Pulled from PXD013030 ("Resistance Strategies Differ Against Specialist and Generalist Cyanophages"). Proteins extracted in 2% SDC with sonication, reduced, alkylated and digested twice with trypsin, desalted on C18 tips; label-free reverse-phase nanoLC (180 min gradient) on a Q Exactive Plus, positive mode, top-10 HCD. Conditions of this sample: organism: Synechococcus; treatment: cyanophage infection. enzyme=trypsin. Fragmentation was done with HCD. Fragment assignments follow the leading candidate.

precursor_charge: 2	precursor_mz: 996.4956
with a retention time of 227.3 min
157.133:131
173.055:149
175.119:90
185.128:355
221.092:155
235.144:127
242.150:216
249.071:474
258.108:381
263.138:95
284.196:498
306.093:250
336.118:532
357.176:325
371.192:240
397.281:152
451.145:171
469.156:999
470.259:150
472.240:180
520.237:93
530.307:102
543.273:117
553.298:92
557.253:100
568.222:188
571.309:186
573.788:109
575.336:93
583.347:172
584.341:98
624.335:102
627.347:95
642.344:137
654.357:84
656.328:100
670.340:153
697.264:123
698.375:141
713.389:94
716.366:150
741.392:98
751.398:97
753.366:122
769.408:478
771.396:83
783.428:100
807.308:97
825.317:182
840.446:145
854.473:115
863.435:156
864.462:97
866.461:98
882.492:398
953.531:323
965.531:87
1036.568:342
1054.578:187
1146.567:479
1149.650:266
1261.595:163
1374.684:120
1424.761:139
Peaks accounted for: 249.071 y2+ +DD, 306.093 y3+ +G, 469.156 y4+ +Y, 568.222 y5+ +V, 697.264 y6+ +E, 825.317 y7+ +Q, 185.128 b2+ +AL, 284.196 b3+ +V, 397.281 b4+ +L, 583.347 b6+ +GE, 698.375 b7+ +D, 769.408 b8+ +A, 882.492 b9+ +L, 953.531 b10+ +A, 1054.578 b11+ +T, 1424.761 b14+ +IQE, 451.145 y4-H2O+, 807.308 y7-H2O+, 751.398 b8-H2O+, 1036.568 b11-H2O+, 1149.650 b12-H2O+, 157.133 a2+, 173.055 int GD, 221.092 int YG, 235.144 int VY-CO, 242.150 int IQ, 258.108 int QE, 263.138 int VY, 336.118 int YGD, 357.176 int QEV, 371.192 int IQE, 470.259 int IQEV, 472.240 int TIQE, 520.237 int QEVY
Possible peptides:
  ALVLGEDALATIQEVYGDD | 99%
Chemical formula: C87H138N20O33; Calculated mass: 1990.9735 Da; Share of listed intensity explained: 70%; Bond coverage: 15 of 18; Measured neutral mass: 1990.977 Da; Peptide ends: one end was not made by the enzyme; Stretches of unproven order: A1-L2, G5-E6